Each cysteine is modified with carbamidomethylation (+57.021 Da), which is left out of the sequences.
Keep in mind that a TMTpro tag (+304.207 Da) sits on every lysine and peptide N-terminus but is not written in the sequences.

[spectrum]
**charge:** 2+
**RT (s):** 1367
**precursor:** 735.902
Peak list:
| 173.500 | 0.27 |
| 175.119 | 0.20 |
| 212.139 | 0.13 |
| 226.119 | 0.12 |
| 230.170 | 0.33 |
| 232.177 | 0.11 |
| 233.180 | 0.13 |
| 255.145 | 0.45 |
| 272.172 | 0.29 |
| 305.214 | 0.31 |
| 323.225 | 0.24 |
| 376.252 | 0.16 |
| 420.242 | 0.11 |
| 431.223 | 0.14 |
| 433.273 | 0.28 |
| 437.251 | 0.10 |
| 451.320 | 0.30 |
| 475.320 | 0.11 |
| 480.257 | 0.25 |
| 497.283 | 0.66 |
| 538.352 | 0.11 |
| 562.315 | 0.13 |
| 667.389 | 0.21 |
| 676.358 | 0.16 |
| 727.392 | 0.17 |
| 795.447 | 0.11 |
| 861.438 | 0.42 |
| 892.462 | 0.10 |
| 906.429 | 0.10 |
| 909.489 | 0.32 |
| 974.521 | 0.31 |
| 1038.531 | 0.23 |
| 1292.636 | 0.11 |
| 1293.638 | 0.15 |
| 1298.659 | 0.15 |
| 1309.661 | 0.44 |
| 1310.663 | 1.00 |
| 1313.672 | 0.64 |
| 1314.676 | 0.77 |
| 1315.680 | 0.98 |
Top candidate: QENQGLPGAPR - secure, 99%
PTMs: only the fixed ones | Molecular formula: C56[13C]7H104N18[15N]2O20 | Matched intensity: 42% | Backbone bonds with an ion: 8 of 10 | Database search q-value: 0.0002 | Measured neutral mass: 1469.789 Da | Order not fixed by the main ion series: P7-A9
Fragment ions: 175.12: y1; 272.17: y2; 497.28: y5; 667.39: y7; 795.45: y8; 909.49: y9; 1038.53: y10; 433.27: b1; 562.32: b2; 676.36: b3; 861.44: b5; 974.52: b6; 255.15: y2-NH3; 480.26: y5-NH3; 892.46: y9-NH3; 727.39: p-NH3 2+; 226.12: int. PGA; 305.21: intact tag

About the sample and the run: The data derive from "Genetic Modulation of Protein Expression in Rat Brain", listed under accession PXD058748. Origin (species): Rattus norvegicus. Recorded for this sample: material: whole brain. Peptides were produced with trypsin as the protease. The fragmentation method was HCD, and the measurements were made on Orbitrap Fusion.